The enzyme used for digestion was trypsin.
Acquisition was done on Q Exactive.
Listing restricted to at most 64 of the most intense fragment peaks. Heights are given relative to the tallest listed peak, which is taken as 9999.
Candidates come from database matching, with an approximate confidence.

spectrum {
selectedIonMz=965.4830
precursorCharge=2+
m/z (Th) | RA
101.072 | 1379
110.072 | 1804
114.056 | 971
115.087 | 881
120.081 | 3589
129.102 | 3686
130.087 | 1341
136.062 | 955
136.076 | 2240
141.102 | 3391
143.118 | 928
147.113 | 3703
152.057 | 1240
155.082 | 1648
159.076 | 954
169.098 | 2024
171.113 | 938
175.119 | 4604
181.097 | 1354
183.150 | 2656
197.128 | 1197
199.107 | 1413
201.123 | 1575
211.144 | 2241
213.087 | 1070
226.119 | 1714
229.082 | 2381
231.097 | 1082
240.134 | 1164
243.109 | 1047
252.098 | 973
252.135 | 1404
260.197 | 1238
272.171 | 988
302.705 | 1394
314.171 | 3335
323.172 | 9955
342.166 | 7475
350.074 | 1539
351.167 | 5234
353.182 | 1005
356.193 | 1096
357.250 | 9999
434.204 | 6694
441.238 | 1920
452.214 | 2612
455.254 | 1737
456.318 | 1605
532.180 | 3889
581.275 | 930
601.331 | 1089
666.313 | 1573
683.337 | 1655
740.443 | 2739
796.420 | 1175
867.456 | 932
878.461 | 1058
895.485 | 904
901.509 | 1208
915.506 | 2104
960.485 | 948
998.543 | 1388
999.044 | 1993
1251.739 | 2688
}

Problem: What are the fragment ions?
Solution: {"101.072": "imm(Q)", "129.102": "y_1-H2O", "130.087": "y_1-NH3", "147.113": "y_1", "155.082": "a_2", "252.098": "b_3-H3PO4", "260.197": "y_2", "350.074": "b_3", "351.167": "b_4-H3PO4", "356.193": "NQI internal", "357.250": "y_3", "441.238": "EPTL internal", "452.214": "b_5-H3PO4", "456.318": "y_4", "532.180": "b_5-H2O", "683.337": "PTLENQ internal", "1251.739": "y_11"}

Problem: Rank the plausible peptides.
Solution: (-17.03)-QAS(+79.97)VTEPTLENQIVPLK
Confidence: 98%